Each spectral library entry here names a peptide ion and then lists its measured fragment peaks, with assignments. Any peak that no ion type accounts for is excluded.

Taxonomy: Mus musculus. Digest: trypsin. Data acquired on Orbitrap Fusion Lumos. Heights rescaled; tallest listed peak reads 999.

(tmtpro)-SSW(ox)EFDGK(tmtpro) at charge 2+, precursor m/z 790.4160
305.214	490	intact tag
364.251	105	a1
392.246	304	b1
451.283	210	a2
451.319	230	y1
461.268	129	b2-H2O
479.277	309	b2
508.340	999	y2
542.273	84	y6-H2O 2+
623.367	161	y3
681.354	150	b3
770.435	349	y4
810.392	292	b4
899.480	126	y5
957.462	154	b5
1054.485	89	b6-H2O
1072.489	510	b6
1083.540	341	y6-H2O
1129.514	102	b7
1188.581	134	y7
Confidence in the match: fairly high

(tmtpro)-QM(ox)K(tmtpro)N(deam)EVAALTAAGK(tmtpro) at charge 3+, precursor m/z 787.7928
305.214	642	intact tag
433.271	343	b1
451.319	999	y1
508.340	890	y2
564.318	328	b4 2+
579.377	923	y3
628.842	422	b5 2+
650.414	728	y4
751.462	780	y5
805.956	366	b9 2+
935.584	303	y7
1006.620	373	y8
1234.724	497	y10
1355.754	240	b6
1426.777	443	b7
1433.822	406	b8-CH4SO
1497.822	755	b8
Confidence in the match: high

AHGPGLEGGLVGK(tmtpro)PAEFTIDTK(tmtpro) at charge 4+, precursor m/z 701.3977
110.071	111	Imm-H
120.080	192	Imm-F
141.102	96	internal PA-CO
169.097	178	internal PA
209.103	206	b2
266.124	118	b3
298.140	304	internal PAE
305.214	361	intact tag
451.319	817	y1
490.331	298	internal GK(tmtpro)
533.284	111	b6
552.367	619	y2
589.400	148	internal VGK(tmtpro)
649.383	222	y3-H2O
662.326	106	b7
667.394	999	y3
776.369	296	b9
780.479	186	y4
861.458	124	a10
881.524	124	y5
889.452	265	b10
988.519	94	b11
1325.724	65	y9
1477.844	593	b13
1774.978	97	b16
1815.043	56	y11
2005.083	57	b18-H2O
Confidence in the match: high